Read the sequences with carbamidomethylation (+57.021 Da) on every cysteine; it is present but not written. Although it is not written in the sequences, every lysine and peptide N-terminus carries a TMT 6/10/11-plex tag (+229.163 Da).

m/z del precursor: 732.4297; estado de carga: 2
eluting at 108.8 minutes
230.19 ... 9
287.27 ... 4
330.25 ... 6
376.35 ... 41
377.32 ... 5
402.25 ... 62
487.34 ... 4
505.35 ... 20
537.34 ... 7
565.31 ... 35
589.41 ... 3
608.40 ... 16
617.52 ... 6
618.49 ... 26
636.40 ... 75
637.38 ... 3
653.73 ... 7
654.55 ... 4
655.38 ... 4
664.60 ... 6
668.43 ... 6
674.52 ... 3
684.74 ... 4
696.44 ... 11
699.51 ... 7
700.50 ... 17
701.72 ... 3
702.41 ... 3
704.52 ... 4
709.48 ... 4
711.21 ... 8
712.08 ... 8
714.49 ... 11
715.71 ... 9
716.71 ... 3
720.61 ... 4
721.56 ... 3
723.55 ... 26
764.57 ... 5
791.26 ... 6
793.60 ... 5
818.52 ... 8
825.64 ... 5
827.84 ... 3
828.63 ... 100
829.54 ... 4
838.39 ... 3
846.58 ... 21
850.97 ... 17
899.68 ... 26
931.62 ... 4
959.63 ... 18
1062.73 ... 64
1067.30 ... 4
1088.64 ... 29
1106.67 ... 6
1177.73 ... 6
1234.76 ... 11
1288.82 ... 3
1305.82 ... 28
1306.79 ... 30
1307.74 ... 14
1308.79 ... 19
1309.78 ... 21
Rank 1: GDYAPILQ(+0.98)K
P(correct): 99%
Modified residues: deamidation on Q8; Error: +0.8 ppm; Intensity explained: 66%; Bond coverage: 7 of 8; From protein: Dipeptidyl peptidase 3 (DPP3, Q9NY33); Residues: 249-257; Organism: Homo sapiens
Peak annotations: {"y_1": 376.35, "y_2": 505.35, "y_3": 618.49, "y_5": 828.63, "y_6": 899.68, "y_7": 1062.73, "y_8": 1177.73, "y_8(2+)": 589.41, "b_1": 287.27, "b_2": 402.25, "b_3": 565.31, "b_4": 636.40, "b_6": 846.58, "b_7": 959.63, "b_8": 1088.64, "y_2-18": 487.34, "y_4-17": 714.49, "a_3": 537.34, "a_4": 608.40, "a_6": 818.52, "a_7": 931.62, "prec-18(2+)": 723.55, "y_1 13C": 377.32, "b_4 13C": 637.38}

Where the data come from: Sample from Homo sapiens. Sample details: run type: fraction series; strain: Jurkat; material: cells; health: T-cell acute lymphoblastic leukemia cell line; time: 4 hours; tmt channels: vehicle (DMSO) x3, ALV1 1 µM, ALV2 1 µM; fraction: 19. Digested with trypsin. Spectra were recorded on Orbitrap Fusion Lumos using CID fragmentation. The fragment scans are low resolution (about ±0.5 m/z).